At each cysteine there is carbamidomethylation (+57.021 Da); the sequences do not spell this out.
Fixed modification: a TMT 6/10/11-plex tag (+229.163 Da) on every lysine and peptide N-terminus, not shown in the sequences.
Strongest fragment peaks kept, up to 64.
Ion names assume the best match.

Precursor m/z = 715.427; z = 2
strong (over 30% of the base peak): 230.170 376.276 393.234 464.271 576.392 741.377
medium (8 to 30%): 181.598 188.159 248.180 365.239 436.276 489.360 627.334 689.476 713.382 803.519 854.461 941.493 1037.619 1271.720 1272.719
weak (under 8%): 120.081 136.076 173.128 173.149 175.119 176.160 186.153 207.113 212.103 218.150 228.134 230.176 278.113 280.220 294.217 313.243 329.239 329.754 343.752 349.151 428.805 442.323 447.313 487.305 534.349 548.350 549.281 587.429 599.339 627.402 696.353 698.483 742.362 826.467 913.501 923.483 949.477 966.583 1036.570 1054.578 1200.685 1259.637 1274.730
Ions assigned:
230.170	whole tag
741.377	b4
393.234	b1
376.276	y1
464.271	b2
576.392	y3
365.239	a1
627.334	b3
854.461	b5
941.493	b6
489.360	y2
1037.619	y7
436.276	a2
689.476	y4
803.519	y5
713.382	a4
826.467	a5
966.583	y6
599.339	a3
136.076	immonium Y
278.113	internal-YN
923.483	b6-H2O
349.151	internal-AYN
913.501	a6
1036.570	b7-H2O
228.134	internal-NI
1054.578	b7
Match: YAYNISLK (99%)
Elemental formula: C62[13C]8H110N12[15N]2O17
Calculated mass: 1428.8382 Da
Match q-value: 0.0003
Protein: Translation initiation factor eIF2B subunit epsilon (Eif2b5, Q64350)
Observed mass: 1428.839 Da
Order not shown by the fragments: none

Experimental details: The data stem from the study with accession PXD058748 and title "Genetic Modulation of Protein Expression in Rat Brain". The biological material was derived from Rattus norvegicus. Sample conditions: material: whole brain. Proteolysis was carried out with trypsin. MS instrument: Orbitrap Fusion | fragmentation: HCD.